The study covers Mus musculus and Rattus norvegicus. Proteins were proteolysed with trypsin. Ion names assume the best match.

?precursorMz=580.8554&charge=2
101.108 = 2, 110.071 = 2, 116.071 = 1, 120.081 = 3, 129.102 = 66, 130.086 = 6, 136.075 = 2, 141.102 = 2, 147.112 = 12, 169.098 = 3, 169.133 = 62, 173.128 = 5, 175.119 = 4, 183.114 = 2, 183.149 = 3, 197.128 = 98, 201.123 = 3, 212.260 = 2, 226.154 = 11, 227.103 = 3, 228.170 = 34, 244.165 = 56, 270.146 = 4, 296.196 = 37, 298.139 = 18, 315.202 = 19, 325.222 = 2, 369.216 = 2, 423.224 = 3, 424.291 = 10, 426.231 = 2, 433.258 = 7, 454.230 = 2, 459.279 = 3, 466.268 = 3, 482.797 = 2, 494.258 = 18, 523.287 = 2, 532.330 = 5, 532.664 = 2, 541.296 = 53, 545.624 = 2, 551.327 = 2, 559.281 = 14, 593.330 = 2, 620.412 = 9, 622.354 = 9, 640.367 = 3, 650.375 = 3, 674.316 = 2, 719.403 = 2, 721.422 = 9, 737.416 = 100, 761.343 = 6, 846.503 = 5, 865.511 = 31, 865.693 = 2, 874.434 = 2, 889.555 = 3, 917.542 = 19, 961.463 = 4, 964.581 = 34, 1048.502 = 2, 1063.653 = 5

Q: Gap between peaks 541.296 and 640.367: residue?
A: The two peaks differ by 99.071; this matches valine (V), residue mass 99.068.

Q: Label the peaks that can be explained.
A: imm(K) (101.108), y1-H2O (129.102), y1-NH3 (130.086), int. AP-CO (141.102), y1 (147.112), int. AP (169.098), a2 (169.133), b2 (197.128), y2-H2O (226.154), int. PE (227.103), int. VK (228.170), y2 (244.165), b3 (296.196), int. PEA (298.139), y3 (315.202), int. VKP (325.222), y7(2+) (369.216), int. PVPE (423.224), b4 (424.291), y4-H2O (426.231), y8(2+) (433.258), b9(2+) (459.279), y9(2+) (482.797), int. PVPEA (494.258), y5-H2O (523.287), y10(2+) (532.330), y5 (541.296), b6 (620.412), y6-H2O (622.354), y6 (640.367), y7-H2O (719.403), y7 (737.416), b8 (846.503), y8 (865.511), a9 (889.555), b9 (917.542), y9 (964.581), y10 (1063.653)

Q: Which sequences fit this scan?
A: PVVKPVPEAPK
Probability: 99%